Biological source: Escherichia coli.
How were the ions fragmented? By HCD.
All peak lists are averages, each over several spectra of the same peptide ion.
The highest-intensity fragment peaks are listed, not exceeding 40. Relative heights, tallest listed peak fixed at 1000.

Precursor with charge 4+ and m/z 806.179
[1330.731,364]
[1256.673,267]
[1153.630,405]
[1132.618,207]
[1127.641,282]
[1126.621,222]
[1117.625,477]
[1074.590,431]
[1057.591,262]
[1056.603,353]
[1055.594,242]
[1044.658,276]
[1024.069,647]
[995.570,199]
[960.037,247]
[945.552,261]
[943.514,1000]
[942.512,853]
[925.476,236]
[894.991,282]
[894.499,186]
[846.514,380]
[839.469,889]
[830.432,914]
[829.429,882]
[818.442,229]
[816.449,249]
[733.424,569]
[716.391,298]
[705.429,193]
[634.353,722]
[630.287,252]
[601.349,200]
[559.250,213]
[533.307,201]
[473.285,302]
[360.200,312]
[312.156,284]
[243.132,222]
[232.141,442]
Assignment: FYTQAAKEISLAEAPKFAEAIINNQIQGR
ID confidence: good
Modified residues: none; Molecular formula: C145H229N39O44; Theoretical neutral mass: 3220.6881 Da; Order not fixed by the main ion series: F1-E19, G28-R29
Identified fragments: 232.14 y2+ | 360.20 y3+ | 473.29 y4+ | 601.35 y5+ | 829.43 y7+ | 942.51 y8+ | 1055.59 y9+ | 1126.62 y10+ | 925.48 y8-NH3+ | 830.43 y7+ iso1 | 943.51 y8+ iso1 | 1127.64 y10+ iso1